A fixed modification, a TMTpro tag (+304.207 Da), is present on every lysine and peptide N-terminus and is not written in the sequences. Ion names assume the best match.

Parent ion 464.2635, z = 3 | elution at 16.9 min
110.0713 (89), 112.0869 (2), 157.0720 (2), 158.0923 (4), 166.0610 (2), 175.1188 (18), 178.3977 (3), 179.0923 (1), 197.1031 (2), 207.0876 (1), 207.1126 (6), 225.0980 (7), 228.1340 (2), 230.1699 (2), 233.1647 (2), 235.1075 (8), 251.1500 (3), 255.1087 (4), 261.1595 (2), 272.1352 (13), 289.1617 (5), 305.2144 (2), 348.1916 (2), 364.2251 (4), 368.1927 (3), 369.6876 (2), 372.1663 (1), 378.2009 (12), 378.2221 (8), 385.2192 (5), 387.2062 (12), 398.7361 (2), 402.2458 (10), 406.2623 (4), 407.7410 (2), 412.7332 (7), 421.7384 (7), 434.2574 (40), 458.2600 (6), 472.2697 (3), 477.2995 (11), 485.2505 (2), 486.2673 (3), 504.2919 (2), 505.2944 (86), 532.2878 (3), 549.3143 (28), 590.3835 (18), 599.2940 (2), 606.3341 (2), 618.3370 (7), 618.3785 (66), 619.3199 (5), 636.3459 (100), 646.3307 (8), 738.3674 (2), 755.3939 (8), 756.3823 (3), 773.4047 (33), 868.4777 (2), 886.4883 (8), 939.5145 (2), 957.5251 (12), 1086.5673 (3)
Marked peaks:
* 636.3459 = y5+
* 110.0713 = immonium H
* 505.2944 = b2+
* 618.3785 = b3+
* 434.2574 = b1+
* 773.4047 = y6+
* 549.3143 = y4+
* 590.3835 = a3+
* 175.1188 = y1+
* 272.1352 = y2-NH3+
* 387.2062 = y6++
* 957.5251 = y8+
* 378.2009 = y6-H2O++
* 477.2995 = a2+
* 402.2458 = y3+
* 378.2221 = b4++
* 235.1075 = int(SF)
* 886.4883 = y7+
* 755.3939 = y6-H2O+
* 412.7332 = b5-H2O++
* 225.0980 = int(HS)
* 421.7384 = b5++
* 618.3370 = y5-H2O+
* 207.1126 = int(SF-CO)
* 458.2600 = p-H2O+++
* 385.2192 = y3-NH3+
* 289.1617 = y2+
* 619.3199 = y5-NH3+
* 406.2623 = a1+
* 158.0923 = y1-NH3+
* 756.3823 = y6-NH3+
* 251.1500 = int(LH)
* 486.2673 = b6-H2O++
* 532.2878 = y4-NH3+
* 348.1916 = int(SFL)
* 939.5145 = y8-H2O+
* 305.2144 = tag ion
* 233.1647 = int(FL-CO)
* 485.2505 = int(LHSF)
* 112.0869 = immonium R-NH3
* 228.1340 = int(LN)
* 197.1031 = int(HS-CO)
* 868.4777 = y7-H2O+
* 261.1595 = int(FL)
* 372.1663 = int(HSF)
* 207.0876 = int(HS-H2O)
Ranked matches:
* EALHSFLNR | 99%
Modifications: only the fixed ones
Formula: C56[13C]7H100N16[15N]2O17
Theoretical neutral mass: 1389.7689 Da
Cleavages seen: 8 of 8
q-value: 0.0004
Taxon: Saccharomyces cerevisiae
Order not shown by the fragments: none

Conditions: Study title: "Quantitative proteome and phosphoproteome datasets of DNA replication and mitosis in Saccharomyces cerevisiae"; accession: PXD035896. The sample analysed here came from Saccharomyces cerevisiae. Conditions of this sample: strain: W303; material: cells; genotype: wild type; medium: YEPD (yeast extract, peptone, glucose); method: TMT isobaric labelling. The protein sample was treated with trypsin for digestion. Which fragmentation method? HCD.